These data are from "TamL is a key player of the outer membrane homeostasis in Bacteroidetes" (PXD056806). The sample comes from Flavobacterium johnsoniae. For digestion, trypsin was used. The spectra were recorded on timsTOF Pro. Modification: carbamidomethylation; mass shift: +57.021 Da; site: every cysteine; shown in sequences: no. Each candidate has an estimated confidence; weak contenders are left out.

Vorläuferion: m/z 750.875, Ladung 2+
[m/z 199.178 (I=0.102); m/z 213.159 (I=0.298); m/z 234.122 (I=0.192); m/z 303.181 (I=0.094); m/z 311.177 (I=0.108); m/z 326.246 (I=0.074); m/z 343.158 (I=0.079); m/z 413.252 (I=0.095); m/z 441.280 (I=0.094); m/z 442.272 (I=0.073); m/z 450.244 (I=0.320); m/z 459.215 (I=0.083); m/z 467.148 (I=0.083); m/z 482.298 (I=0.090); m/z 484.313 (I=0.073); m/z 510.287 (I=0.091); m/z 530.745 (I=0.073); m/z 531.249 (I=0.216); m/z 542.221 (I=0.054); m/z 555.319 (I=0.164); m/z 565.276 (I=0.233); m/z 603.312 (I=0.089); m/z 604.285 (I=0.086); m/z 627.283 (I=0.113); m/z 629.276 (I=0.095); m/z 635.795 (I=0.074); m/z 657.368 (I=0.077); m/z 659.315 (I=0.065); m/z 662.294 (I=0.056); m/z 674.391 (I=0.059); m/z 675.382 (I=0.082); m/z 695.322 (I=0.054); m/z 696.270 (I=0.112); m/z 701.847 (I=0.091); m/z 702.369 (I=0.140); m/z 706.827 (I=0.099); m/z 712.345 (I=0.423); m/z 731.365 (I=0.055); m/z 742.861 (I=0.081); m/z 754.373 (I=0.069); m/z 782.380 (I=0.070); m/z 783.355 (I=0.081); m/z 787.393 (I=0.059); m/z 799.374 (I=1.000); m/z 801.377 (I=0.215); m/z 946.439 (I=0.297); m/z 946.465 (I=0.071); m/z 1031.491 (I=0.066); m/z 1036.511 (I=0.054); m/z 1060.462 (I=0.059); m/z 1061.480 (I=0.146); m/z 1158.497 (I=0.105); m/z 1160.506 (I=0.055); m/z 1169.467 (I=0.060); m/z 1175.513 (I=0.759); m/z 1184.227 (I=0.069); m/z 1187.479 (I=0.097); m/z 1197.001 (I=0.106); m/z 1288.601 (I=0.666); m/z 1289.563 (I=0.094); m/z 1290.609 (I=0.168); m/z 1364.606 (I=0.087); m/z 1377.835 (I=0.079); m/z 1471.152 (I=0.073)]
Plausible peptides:
- VILDNFSFDFQR: 0.99
Theoretical neutral mass: 1499.7409 Da
Intensity explained: 53%
Backbone bonds with an ion: 9 of 11
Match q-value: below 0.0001
Measured neutral mass: 1499.735 Da
Order taken from the database: V1-I2, Q11-R12
Marked peaks: b(2) 213.159, y(2) 303.181, b(3) 326.246, y(3) 450.244, y(8)(2+) 530.745, b(5) 555.319, y(4) 565.276, y(10)-H2O(2+) 635.795, a(6) 674.391, y(5)-NH3 695.322, b(6) 702.369, y(5) 712.345, y(6) 799.374, y(7) 946.439, y(9)-NH3 1158.497, y(9) 1175.513, y(10) 1288.601